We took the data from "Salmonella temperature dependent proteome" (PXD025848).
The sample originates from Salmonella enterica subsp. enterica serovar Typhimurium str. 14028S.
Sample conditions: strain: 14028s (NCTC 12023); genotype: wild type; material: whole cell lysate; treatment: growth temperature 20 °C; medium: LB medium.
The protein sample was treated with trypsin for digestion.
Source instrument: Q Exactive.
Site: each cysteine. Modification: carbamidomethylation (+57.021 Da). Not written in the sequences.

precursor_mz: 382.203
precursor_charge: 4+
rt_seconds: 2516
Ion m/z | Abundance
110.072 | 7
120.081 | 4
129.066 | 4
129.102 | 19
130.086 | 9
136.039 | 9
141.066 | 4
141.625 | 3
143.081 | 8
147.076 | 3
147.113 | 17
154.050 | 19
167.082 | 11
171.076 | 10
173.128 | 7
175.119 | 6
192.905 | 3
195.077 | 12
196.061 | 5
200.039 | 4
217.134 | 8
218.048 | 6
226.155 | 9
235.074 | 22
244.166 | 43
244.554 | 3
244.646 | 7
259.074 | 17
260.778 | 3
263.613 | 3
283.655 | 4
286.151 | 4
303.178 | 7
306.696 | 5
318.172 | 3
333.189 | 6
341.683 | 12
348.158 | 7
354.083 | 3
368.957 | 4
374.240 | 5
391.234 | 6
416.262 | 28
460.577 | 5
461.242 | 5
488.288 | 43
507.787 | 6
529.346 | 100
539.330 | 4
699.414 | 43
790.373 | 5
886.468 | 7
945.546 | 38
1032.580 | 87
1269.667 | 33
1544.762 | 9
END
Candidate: AGQSVRFDVHQGPK, probability 0.90
Elemental formula: C66H104N22O20 | Share of listed intensity explained: 21%
Peak annotations: y1 at 147.113; y2 at 244.166; y5(2+) at 283.655; y6(2+) at 333.189; y11 at 1269.667; y11(4+) at 318.172; b2 at 129.066; y1-H2O at 129.102; y1-NH3 at 130.086; y2-H2O at 226.155; imm H at 110.072; imm F at 120.081